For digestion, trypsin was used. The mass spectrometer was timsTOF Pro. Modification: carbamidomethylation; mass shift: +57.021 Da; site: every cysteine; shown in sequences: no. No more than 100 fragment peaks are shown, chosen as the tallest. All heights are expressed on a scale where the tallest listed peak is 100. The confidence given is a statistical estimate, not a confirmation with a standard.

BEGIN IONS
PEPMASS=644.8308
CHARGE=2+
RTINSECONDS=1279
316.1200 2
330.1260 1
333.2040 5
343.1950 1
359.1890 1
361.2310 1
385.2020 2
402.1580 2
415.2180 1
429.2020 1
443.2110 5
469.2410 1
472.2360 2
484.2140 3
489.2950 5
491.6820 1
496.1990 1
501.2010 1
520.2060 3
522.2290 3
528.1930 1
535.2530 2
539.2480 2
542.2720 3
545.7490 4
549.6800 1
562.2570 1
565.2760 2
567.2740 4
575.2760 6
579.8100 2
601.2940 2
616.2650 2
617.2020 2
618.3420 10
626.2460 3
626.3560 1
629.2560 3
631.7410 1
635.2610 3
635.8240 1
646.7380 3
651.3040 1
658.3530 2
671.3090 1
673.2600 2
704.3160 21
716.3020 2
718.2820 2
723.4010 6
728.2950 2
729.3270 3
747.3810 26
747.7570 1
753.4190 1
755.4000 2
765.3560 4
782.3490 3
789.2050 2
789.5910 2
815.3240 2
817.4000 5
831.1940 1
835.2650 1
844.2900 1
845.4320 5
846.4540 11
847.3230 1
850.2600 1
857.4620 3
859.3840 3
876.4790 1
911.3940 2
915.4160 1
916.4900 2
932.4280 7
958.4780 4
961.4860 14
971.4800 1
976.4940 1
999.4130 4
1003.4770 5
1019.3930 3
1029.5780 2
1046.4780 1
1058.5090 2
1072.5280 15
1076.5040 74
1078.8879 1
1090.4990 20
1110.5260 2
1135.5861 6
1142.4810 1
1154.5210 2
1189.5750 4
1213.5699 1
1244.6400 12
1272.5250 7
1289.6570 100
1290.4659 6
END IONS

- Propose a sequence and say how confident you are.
  VIDDVEEGVSVK [0.99]

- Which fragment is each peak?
  489.2950 = y5+, 618.3420 = y6+, 747.3810 = y7+, 846.4540 = y8+, 961.4860 = y9+, 1076.5040 = y10+, 1189.5750 = y11+, 443.2110 = b4+, 542.2720 = b5+, 671.3090 = b6+, 415.2180 = y8-NH3++, 472.2360 = y9-H2O++, 1058.5090 = y10-H2O+, 782.3490 = b7-H2O+, 635.8240 = precursor-H2O++, 330.1260 = int. DDV, 343.1950 = int. GVSV